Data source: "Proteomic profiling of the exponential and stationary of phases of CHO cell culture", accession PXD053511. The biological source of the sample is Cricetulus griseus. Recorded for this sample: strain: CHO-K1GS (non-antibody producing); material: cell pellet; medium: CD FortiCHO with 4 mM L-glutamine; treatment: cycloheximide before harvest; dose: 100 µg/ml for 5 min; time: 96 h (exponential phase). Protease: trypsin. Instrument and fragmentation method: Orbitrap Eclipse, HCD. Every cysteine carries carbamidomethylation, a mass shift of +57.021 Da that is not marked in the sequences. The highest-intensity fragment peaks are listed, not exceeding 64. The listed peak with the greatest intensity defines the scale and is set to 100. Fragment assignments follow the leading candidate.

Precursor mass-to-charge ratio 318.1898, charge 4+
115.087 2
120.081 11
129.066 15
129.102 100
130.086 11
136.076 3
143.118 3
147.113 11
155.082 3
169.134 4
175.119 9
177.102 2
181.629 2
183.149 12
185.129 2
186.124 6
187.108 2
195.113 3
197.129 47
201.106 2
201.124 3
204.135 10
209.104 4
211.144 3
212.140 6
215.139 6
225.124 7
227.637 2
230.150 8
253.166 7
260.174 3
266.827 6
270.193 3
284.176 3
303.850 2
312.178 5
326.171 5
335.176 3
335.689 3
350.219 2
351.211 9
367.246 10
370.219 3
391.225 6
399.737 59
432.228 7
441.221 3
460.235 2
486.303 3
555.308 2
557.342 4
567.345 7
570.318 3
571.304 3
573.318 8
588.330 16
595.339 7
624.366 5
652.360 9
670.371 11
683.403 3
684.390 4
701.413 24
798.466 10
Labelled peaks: 147.113 = y1+ +K, 204.135 = y2+ +G, 335.176 = y3+ +M, 432.228 = y4+ +P, 588.330 = y5+ +R, 701.413 = y6+ +L, 351.211 = y6++, 798.466 = y7+ +P, 399.737 = y7++, 266.827 = y7+++, 129.102 = y1-H2O+, 130.086 = y1-NH3+, 186.124 = y2-H2O+, 187.108 = y2-NH3+, 571.304 = y5-NH3+, 684.390 = y6-NH3+, 391.225 = y7-NH3++, 225.124 = b2-H2O+, 326.171 = b3-H2O+, 227.637 = b4-H2O++, 215.139 = a2+, 367.246 = int(PLR), 595.339 = int(PLRPM), 652.360 = int(PLRPMG)
Top candidate: EITKPLRPMGK 0.99
Modifications: none
Elemental formula: C56H100N16O15S
Error: +2.1 ppm
Explained intensity: 60%
Bonds covered: 7 of 10
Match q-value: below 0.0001
Observed mass: 1268.730 Da